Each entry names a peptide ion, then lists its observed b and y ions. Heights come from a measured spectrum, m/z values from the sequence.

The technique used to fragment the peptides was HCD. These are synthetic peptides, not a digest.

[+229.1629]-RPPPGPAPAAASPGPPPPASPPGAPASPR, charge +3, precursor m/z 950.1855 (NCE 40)
175.119 ... 9 (y1)
272.172 ... 16 (y2)
290.692 ... 1 (b3²⁺)
339.218 ... 1 (b4²⁺)
359.204 ... 6 (y3)
367.729 ... 5 (b5²⁺)
376.706 ... 10 (y8²⁺)
386.271 ... 65 (b1)
416.256 ... 9 (b6²⁺)
425.233 ... 37 (y9²⁺)
430.241 ... 2 (y4)
451.774 ... 30 (b7²⁺)
468.749 ... 3 (y10²⁺)
483.324 ... 3 (b2)
500.301 ... 20 (b8²⁺)
527.294 ... 34 (y5)
535.819 ... 71 (b9²⁺)
552.793 ... 7 (y12²⁺)
571.338 ... 86 (b10²⁺)
598.331 ... 10 (y6)
601.320 ... 61 (y13²⁺)
606.856 ... 64 (b11²⁺)
649.846 ... 17 (y14²⁺)
650.372 ... 63 (b12²⁺)
655.352 ... 13 (y7)
698.373 ... 5 (y15²⁺)
698.899 ... 6 (b13²⁺)
727.409 ... 36 (b14²⁺)
734.451 ... 10 (b5)
752.405 ... 41 (y8)
775.936 ... 3 (b15²⁺)
824.462 ... 3 (b16²⁺)
849.458 ... 91 (y9)
902.541 ... 26 (b7)
936.490 ... 31 (y10)
1007.527 ... 19 (y11)
1009.526 ... 2 (y23²⁺)
1070.631 ... 6 (b9)
1086.563 ... 3 (y25²⁺)
1104.580 ... 84 (y12)
1141.668 ... 12 (b10)
1183.616 ... 9 (y27²⁺)
1201.632 ... 100 (y13)
1212.705 ... 12 (b11)
1298.685 ... 70 (y14)
1395.738 ... 13 (y15)
1452.759 ... 11 (y16)
1453.811 ... 26 (b14)
1549.812 ... 8 (y17)

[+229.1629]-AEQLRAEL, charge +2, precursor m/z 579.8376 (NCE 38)
132.102 ... 17 (y1)
261.145 ... 3 (y2)
301.207 ... 60 (b1)
332.182 ... 4 (y3)
365.216 ... 11 (y6²⁺)
414.250 ... 87 (b5²⁺)
430.250 ... 48 (b2)
449.769 ... 13 (b6²⁺)
488.283 ... 11 (y4)
514.290 ... 61 (b7²⁺)
558.308 ... 100 (b3)
601.367 ... 9 (y5)
671.393 ... 34 (b4)
729.425 ... 25 (y6)
858.468 ... 24 (y7)

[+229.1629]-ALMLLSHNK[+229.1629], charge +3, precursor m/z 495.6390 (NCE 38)
301.207 ... 12 (b1)
314.192 ... 44 (y3²⁺)
357.708 ... 16 (y4²⁺)
376.276 ... 34 (y1)
414.291 ... 37 (b2)
470.793 ... 1 (y6²⁺)
490.319 ... 100 (y2)
498.299 ... 2 (b7²⁺)
545.332 ... 88 (b3)
555.321 ... 3 (b8²⁺)
627.378 ... 20 (y3)
658.416 ... 69 (b4)
714.410 ... 21 (y4)
771.500 ... 22 (b5)
827.494 ... 4 (y5)
858.532 ... 15 (b6)

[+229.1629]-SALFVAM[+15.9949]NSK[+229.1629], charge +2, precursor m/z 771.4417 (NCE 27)
317.202 ... 32 (b1)
376.276 ... 36 (y1)
388.239 ... 55 (b2)
463.308 ... 28 (y2)
501.323 ... 100 (b3)
577.351 ... 37 (y3)
648.392 ... 88 (b4)
724.386 ... 27 (y4)
747.460 ... 99 (b5)
795.423 ... 76 (y5)
818.497 ... 44 (b6)
894.492 ... 31 (y6)
965.533 ... 9 (b7)
1041.560 ... 28 (y7)
1079.576 ... 6 (b8)
1154.644 ... 10 (y8)
1166.608 ... 7 (b9)
1225.681 ... 5 (y9)

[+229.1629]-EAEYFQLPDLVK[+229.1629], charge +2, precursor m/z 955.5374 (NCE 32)
359.213 ... 21 (b1)
376.276 ... 50 (y1)
430.250 ... 14 (b2)
475.344 ... 14 (y2)
559.292 ... 40 (b3)
588.428 ... 50 (y3)
703.455 ... 4 (y4)
722.356 ... 35 (b4)
800.508 ... 100 (y5)
869.424 ... 28 (b5)
913.592 ... 25 (y6)
997.483 ... 63 (b6)
1041.651 ... 13 (y7)
1110.567 ... 59 (b7)
1188.719 ... 15 (y8)
1322.647 ... 20 (b9)
1351.782 ... 11 (y9)
1435.731 ... 6 (b10)
1480.825 ... 4 (y10)
1534.799 ... 8 (b11)
1551.862 ... 7 (y11)

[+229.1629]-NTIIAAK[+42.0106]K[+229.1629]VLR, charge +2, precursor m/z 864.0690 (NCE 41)
175.119 ... 55 (y1)
288.203 ... 13 (y2)
344.213 ... 93 (b1)
387.271 ... 6 (y3)
445.261 ... 100 (b2)
558.345 ... 68 (b3)
670.937 ... 16 (b8²⁺)
671.429 ... 53 (b4)
742.466 ... 30 (b5)
744.529 ... 8 (y4)
777.013 ... 5 (b10²⁺)
813.503 ... 14 (b6)
914.635 ... 8 (y5)
983.609 ... 14 (b7)
985.672 ... 11 (y6)
1056.709 ... 28 (y7)
1169.793 ... 26 (y8)
1282.877 ... 15 (y9)
1383.925 ... 9 (y10)

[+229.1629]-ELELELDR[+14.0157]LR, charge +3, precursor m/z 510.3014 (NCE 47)
175.119 ... 75 (y1)
229.664 ... 46 (y3²⁺)
287.177 ... 3 (y4²⁺)
288.203 ... 23 (y2)
343.719 ... 19 (y5²⁺)
359.213 ... 100 (b1)
408.240 ... 2 (y6²⁺)
458.320 ... 8 (y3)
464.782 ... 10 (y7²⁺)
472.297 ... 70 (b2)
529.304 ... 2 (y8²⁺)
573.347 ... 27 (y4)
585.846 ... 6 (y9²⁺)
601.339 ... 96 (b3)
677.893 ... 1 (b9²⁺)
686.431 ... 5 (y5)
714.424 ... 16 (b4)
815.473 ... 4 (y6)
843.466 ... 10 (b5)
1071.577 ... 2 (b7)